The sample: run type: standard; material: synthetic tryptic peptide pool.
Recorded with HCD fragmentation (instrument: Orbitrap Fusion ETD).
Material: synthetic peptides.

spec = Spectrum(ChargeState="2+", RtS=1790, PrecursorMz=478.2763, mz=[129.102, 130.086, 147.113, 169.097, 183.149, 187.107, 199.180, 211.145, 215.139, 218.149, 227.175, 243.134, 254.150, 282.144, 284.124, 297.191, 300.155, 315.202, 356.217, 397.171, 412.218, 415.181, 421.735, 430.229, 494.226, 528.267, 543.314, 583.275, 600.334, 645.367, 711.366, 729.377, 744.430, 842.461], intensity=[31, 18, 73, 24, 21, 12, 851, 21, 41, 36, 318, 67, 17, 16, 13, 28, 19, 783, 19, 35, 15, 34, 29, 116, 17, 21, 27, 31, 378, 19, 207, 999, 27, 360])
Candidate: ILEGIDPAK, probability 0.99
Error: -0.6 ppm | Bonds covered: 8 of 8 | Observed mass: 954.538 Da
Ions assigned: y1 = 147.11; y2 = 218.15; y3 = 315.20; y4 = 430.23; y5 = 543.31; y6 = 600.33; y7 = 729.38; y8 = 842.46; y8++ = 421.74; b2 = 227.18; b3 = 356.22; y1-H2O = 129.10; y1-NH3 = 130.09; y3-H2O = 297.19; y4-H2O = 412.22; y7-H2O = 711.37; a2 = 199.18; internal PA = 169.10; internal LE-CO = 215.14; internal LE = 243.13; internal LEG-H2O = 282.14; internal DPA = 284.12; internal LEG = 300.16; internal EGID = 415.18